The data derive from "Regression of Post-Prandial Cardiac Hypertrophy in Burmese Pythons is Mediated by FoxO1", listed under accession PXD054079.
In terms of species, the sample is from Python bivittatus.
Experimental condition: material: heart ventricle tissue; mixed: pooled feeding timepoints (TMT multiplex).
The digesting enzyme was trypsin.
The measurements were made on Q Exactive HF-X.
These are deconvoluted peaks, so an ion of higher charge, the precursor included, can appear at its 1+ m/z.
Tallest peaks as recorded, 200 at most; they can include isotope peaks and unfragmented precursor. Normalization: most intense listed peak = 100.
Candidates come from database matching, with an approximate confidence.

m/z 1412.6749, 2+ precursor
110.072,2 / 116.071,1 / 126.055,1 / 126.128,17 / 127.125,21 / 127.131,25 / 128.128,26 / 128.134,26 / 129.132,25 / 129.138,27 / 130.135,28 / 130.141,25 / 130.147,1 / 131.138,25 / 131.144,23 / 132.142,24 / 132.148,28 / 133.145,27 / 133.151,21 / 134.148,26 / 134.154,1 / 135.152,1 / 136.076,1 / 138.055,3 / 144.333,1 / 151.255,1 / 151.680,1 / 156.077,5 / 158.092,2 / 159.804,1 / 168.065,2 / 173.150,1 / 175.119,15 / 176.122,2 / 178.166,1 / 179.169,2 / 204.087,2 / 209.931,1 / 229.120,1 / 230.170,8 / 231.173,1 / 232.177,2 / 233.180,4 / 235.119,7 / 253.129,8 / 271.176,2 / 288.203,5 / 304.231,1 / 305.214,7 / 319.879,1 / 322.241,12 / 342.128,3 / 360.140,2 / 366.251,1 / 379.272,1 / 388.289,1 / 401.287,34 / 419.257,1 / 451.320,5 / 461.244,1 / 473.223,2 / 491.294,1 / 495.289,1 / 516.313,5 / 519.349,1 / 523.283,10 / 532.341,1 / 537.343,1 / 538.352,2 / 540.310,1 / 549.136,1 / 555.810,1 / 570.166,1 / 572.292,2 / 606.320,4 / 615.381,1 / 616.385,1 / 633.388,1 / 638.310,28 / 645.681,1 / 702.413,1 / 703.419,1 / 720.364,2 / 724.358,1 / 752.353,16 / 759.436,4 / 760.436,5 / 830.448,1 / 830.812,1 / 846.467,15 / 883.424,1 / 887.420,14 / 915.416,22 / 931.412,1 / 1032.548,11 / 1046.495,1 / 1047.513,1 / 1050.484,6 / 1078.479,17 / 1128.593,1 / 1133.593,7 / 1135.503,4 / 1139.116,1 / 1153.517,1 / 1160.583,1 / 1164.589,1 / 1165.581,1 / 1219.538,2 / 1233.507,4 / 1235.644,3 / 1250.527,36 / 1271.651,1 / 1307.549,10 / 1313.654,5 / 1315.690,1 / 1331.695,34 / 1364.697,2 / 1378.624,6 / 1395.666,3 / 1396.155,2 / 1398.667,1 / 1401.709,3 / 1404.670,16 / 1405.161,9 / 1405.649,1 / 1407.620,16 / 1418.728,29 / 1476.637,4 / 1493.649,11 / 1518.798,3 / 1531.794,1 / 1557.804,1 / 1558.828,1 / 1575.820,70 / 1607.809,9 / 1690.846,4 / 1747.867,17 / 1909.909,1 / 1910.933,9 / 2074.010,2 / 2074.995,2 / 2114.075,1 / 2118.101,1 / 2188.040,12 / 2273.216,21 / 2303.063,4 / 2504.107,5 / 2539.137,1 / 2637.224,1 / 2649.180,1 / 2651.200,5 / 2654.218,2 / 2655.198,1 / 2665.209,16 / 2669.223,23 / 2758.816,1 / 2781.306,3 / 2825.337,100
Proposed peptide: [+304.2071]-W[+31.9898]DNYYGDGVSPTTWSGSVDILR, 90%
Mods: a TMTpro tag on the N-terminus and dioxidation on W1; Formula: C120[13C]7H183N29[15N]2O42; Monoisotopic mass: 2823.3312 Da; Mass error: +1.4 ppm; Share of listed intensity explained: 60%; Bond coverage: 20 of 21; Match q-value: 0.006; From protein: Protein-glutamine gamma-glutamyltransferase 2 (TGM2, A0A9F3QUC0); Protein positions: 182-203; Organism: Python bivittatus; Measured neutral mass: 2823.335 Da; Stretches of unproven order: P11-T12
Identified fragments:
ion	m/z
b7	1250.53
y12	1331.70
y3	401.29
y13	1418.73
b2	638.31
reporter	130.14
reporter	132.15
reporter	129.14
reporter	133.15
reporter	128.13
reporter	128.13
reporter	134.15
reporter	129.13
reporter	130.14
reporter	127.13
reporter	131.14
reporter	132.14
reporter	131.14
b4	915.42
reporter	127.13
reporter	133.15
b5	1078.48
reporter	126.13
b3	752.35
y1	175.12
y8	846.47
a4	887.42
y9	1032.55
b10	1493.65
b8	1307.55
b1	523.28
y10	1133.59
intact tag	305.21
a5	1050.48
y2	288.20
y4	516.31
b6	1135.50
b7-NH3	1233.51
y7	759.44
y13-NH3	1401.71
y1-NH3	158.09
y2-NH3	271.18
y1 13C	176.12
y6	702.41
imm. Y	136.08
y5	615.38
reporter	135.15
a1	495.29
a3	724.36
reporter	130.15
reporter	134.15
internal-DI	229.12